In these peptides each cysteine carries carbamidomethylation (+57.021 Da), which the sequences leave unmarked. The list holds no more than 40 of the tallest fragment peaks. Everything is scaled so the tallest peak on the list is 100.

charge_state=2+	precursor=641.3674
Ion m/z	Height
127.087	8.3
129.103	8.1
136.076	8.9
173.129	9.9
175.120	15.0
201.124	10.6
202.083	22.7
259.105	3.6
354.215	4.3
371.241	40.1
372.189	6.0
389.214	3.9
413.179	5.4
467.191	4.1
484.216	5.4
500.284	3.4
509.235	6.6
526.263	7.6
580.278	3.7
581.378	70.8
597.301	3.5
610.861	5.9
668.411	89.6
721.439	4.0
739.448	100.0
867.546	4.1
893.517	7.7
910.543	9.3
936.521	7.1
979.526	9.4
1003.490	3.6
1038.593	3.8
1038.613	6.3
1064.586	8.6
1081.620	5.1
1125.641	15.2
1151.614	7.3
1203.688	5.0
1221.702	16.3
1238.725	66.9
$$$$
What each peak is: no ion series assigned
Peptide candidates: unknown
Precursor neutral mass: 1280.720 Da

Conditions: This one is from Enterobacter cloacae. Conditions of this sample: strain: ATCC 23355; material: cell lysate; extract: streptavidin enrichment of click-labelled proteins. Digestion protease: trypsin. Data were collected on Q Exactive Plus. Processing: isotope clusters collapsed and converted to charge 1; other peaks left as measured.